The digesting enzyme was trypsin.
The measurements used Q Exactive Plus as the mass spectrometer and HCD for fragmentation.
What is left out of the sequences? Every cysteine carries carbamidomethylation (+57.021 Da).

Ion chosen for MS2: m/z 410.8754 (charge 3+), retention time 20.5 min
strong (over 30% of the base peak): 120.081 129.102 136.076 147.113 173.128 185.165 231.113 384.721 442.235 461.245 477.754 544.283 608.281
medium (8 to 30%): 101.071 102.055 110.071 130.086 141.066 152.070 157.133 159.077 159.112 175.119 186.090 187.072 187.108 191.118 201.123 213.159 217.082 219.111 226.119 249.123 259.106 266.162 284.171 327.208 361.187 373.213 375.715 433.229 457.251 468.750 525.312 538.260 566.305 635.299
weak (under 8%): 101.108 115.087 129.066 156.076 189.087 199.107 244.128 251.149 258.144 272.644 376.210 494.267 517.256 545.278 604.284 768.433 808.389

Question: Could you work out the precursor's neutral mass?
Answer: 1229.604 Da, the result of (m/z minus 1.00728) times 3.

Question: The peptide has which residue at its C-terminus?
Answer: Lysine (K)

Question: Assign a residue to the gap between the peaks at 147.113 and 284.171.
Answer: For a gap of 137.058, the match is histidine (H), with residue mass 137.059.

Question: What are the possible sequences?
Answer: EFADDKQLHK (prob. 99%)

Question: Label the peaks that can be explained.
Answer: 147.113: y(1) | 284.171: y(2) | 525.312: y(4) | 327.208: y(5)(2+) | 768.433: y(6) | 384.721: y(6)(2+) | 442.235: y(7)(2+) | 477.754: y(8)(2+) | 129.102: y(1)-18 | 130.086: y(1)-17 | 266.162: y(2)-18 | 375.715: y(6)-18(2+) | 376.210: y(6)-17(2+) | 433.229: y(7)-18(2+) | 468.750: y(8)-18(2+) | 259.106: b(2)-18 | 102.055: a(1) | 249.123: a(2) | 101.071: imm(Q) | 101.108: imm(K) | 110.071: imm(H) | 120.081: imm(F)

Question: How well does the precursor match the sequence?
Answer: m/z (calc) = 410.8753; error = +0.3 ppm.